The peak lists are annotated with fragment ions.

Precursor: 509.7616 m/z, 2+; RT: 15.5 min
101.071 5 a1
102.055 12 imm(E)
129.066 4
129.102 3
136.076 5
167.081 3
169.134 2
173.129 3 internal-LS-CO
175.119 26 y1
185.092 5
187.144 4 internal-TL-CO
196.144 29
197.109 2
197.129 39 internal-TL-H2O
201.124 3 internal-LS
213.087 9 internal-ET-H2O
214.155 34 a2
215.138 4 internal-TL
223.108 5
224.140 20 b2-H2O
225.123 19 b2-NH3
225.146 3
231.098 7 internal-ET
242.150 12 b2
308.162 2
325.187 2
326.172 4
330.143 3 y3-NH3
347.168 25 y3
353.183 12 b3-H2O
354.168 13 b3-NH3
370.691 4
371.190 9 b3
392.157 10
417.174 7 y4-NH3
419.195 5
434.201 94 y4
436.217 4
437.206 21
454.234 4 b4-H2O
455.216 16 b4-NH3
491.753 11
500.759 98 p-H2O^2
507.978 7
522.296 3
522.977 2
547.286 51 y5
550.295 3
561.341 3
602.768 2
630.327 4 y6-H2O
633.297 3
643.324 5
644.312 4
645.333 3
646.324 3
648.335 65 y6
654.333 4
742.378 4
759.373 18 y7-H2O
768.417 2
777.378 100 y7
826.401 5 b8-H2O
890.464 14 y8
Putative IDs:
1) QLETLSGDR (0.99)
Modifications: none; Precursor mass error: -0.4 ppm; Matched intensity: 81%; Backbone bonds with an ion: 7 of 8; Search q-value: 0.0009

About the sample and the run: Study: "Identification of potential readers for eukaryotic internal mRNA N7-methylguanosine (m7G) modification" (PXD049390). The sample originates from Homo sapiens. Sample conditions: strain: HepG2; material: cell lysate; extract: biotinylated RNA probe streptavidin pull-down; fraction: gel band 08. Enzyme used for proteolysis: trypsin. Data acquired on Orbitrap Fusion Lumos.